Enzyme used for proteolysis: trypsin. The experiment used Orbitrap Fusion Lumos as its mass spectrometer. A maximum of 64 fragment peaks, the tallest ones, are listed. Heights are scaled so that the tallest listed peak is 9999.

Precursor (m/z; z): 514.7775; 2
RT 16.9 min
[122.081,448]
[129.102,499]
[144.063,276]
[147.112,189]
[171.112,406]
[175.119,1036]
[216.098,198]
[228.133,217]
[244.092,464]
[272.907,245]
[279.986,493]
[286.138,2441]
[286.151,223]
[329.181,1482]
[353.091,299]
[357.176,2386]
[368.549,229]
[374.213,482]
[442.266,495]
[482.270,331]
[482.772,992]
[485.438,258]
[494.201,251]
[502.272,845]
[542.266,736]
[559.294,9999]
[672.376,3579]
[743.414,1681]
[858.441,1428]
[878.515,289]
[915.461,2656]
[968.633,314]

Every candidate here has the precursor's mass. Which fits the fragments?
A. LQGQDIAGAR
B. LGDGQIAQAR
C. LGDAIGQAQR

Answer: C, LGDAIGQAQR.

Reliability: 99%
Peak identities:
b2	171.112
y1	175.119
int GDA	244.092
b3	286.138
y2-NH3	286.151
a4	329.181
b4	357.176
y3	374.213
y4	502.272
y5-NH3	542.266
y5	559.294
y6	672.376
y7	743.414
y8	858.441
y9	915.461